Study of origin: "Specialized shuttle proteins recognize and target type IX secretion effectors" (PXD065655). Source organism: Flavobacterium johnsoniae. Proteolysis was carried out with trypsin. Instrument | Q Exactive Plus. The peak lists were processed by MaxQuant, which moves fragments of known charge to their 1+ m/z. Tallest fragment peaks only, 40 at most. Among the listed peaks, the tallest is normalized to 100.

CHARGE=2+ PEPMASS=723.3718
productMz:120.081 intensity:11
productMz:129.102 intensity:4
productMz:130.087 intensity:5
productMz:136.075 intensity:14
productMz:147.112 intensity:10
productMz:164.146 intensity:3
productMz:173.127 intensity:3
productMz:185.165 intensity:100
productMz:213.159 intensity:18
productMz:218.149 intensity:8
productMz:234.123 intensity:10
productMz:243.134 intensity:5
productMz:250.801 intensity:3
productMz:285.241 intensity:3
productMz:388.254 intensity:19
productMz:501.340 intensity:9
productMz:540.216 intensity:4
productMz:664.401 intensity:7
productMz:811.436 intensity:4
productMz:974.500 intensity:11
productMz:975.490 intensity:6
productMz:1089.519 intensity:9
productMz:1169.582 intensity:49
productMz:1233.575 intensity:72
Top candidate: VIGSDYM(+15.99)YLGLAK (firm, 99%)
PTMs: oxidation on M7; Molecular formula: C66H104N14O20S; Precursor error: +1.3 ppm; Bond coverage: 9 of 12; Measured neutral mass: 1444.729 Da
Fragment ions: 129.102: y1-H2O; 130.087: y1-NH3; 136.075: Y immonium; 147.112: y1; 185.165: a2; 213.159: b2; 218.149: y2; 388.254: y4; 501.340: y5; 664.401: y6; 811.436: y7; 974.500: y8; 1089.519: y9; 1169.582: y11-CH4SO; 1233.575: y11